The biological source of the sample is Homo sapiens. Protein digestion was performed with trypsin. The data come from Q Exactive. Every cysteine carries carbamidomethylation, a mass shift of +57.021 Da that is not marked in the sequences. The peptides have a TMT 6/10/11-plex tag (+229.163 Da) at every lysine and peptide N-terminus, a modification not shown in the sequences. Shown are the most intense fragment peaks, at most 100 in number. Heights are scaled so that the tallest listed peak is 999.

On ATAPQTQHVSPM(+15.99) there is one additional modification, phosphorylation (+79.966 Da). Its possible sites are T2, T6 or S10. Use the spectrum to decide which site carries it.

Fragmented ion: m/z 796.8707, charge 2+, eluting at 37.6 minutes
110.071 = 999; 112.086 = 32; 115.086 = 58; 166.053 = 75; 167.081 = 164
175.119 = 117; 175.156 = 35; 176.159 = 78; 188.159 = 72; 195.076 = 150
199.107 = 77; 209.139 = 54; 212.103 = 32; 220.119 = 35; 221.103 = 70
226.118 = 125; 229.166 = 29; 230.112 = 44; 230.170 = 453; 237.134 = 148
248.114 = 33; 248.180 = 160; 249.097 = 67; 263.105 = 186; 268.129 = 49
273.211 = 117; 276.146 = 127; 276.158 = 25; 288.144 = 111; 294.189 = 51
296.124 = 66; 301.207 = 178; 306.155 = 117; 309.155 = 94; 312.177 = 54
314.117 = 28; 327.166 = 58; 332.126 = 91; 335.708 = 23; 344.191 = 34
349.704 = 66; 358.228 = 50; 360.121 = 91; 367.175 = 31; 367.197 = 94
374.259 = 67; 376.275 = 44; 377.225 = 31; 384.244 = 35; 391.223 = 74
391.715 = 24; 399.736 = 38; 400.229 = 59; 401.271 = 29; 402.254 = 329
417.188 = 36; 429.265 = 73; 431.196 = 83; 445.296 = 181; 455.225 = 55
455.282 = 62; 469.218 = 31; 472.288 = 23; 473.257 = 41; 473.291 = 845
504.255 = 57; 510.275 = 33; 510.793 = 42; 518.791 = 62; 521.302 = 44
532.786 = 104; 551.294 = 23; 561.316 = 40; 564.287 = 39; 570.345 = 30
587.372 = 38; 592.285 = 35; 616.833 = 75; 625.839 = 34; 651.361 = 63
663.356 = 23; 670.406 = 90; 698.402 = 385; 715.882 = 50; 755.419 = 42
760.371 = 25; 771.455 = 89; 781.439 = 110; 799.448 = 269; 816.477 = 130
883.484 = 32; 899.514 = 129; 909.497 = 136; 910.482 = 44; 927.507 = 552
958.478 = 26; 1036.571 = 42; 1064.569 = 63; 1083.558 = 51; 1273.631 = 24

S10 fits b8^2 at 532.786, b6 at 799.448 and b7 at 927.507; the alternative, T6, fails to. The assignment to S10 agrees with b3 at 473.291, b5 at 698.402 and b7 at 927.507, while the assignment to T2 does not. Localized to S10: ATAPQTQHVS(+79.97)PM(+15.99).

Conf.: 0.98
Fragment matches: imm H = 110.071 | y1 = 166.053 | y2-64 = 199.107 | int HV-28 = 209.139 | int QT-18 = 212.103 | int PQ = 226.118 | int QT = 230.112 | whole tag = 230.170 | int HV = 237.134 | y2 = 263.105 | a1 = 273.211 | b1 = 301.207 | int PQT-18 = 309.155 | int PQT = 327.166 | y3-98 = 332.126 | a2 = 374.259 | b2-18 = 384.244 | b2 = 402.254 | y4-98 = 431.196 | a3 = 445.296 | int PQTQ = 455.225 | b3-18 = 455.282 | b3 = 473.291 | b8^2 = 532.786 | b4 = 570.345 | int PQTQH = 592.285 | b10-98^2 = 616.833 | a5 = 670.406 | b5 = 698.402 | a6 = 771.455 | b6-18 = 781.439 | b6 = 799.448 | a7 = 899.514 | b7-18 = 909.497 | b7-17 = 910.482 | b7 = 927.507 | a8 = 1036.571 | b8 = 1064.569